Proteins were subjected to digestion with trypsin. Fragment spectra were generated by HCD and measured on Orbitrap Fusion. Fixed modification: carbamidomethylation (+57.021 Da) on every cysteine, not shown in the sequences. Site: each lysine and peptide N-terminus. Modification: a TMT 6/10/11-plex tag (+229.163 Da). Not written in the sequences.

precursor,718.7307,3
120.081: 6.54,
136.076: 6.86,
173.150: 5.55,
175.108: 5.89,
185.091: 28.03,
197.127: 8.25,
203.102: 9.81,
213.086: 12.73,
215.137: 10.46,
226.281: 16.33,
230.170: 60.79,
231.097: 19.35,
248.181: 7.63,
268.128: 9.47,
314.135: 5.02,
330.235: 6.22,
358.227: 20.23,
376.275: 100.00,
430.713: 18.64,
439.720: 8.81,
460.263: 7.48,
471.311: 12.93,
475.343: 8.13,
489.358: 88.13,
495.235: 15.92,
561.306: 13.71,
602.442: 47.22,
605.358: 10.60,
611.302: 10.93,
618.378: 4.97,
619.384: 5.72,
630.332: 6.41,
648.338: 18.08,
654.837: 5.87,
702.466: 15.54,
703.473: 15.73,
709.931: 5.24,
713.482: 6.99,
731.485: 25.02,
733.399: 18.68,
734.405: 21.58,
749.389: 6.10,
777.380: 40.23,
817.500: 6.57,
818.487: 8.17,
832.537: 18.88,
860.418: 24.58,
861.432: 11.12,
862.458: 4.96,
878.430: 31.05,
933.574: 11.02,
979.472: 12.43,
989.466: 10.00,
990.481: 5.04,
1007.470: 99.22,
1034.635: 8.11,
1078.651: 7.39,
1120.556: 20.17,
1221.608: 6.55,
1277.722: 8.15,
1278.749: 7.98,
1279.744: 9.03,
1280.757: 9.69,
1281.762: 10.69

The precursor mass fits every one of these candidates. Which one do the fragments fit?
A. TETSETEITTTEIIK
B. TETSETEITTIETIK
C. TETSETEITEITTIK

A: TETSETEITTTEIIK.

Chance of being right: 99%
Peak annotations:
175.11: TT-CO internal
185.09: TT-H2O internal
197.13: IT-H2O internal
203.10: TT internal
213.09: ET-H2O internal
215.14: IT internal
230.17: tag ion
231.10: ET internal
376.28: y1
460.26: b2
489.36: y2
561.31: b3
602.44: y3
630.33: b4-H2O
648.34: b4
713.48: y4-H2O
731.49: y4
749.39: a5
777.38: b5
832.54: y5
860.42: b6-H2O
878.43: b6
933.57: y6
979.47: a7
989.47: b7-H2O
1007.47: b7
1034.64: y7
1120.56: b8
1221.61: b9